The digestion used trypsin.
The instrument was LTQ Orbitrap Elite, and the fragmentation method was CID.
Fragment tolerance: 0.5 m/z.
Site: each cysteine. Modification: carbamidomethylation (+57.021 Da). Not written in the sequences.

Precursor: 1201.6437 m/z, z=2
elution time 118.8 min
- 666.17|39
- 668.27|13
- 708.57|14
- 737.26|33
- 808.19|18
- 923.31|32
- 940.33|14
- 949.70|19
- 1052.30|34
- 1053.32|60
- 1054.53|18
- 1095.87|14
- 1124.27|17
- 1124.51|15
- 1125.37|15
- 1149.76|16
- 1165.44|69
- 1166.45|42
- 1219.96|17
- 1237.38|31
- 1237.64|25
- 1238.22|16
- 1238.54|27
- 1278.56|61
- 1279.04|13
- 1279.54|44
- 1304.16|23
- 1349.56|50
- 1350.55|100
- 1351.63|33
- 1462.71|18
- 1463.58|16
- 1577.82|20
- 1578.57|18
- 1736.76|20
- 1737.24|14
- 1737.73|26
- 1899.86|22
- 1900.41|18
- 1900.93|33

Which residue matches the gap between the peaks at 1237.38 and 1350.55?
gap=113.17; residue=leucine or isoleucine (L/I); residue mass=113.08

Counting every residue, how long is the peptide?
The peptide is 22 residues long.

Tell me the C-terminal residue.
R, that is, arginine.

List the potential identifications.
VLALAEDLDIALIEDAAYQSLR
Confidence: secure, 99%

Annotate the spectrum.
y5 = 666.17, y6 = 737.26, y7 = 808.19, y8 = 923.31, b9 = 940.33, y9 = 1052.30, b10 = 1053.32, y20 2+ = 1095.87, b11 = 1124.27, y10 = 1165.44, y10 M+1 = 1166.45, b12 = 1237.38, y11 = 1278.56, y12 = 1349.56, b13 = 1350.55, b13 M+1 = 1351.63, y13 = 1462.71, y13 M+1 = 1463.58, y14 = 1577.82, b17 = 1736.76, b18 = 1899.86

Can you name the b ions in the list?
b9, b10, b11, b12, b13, b17 and b18.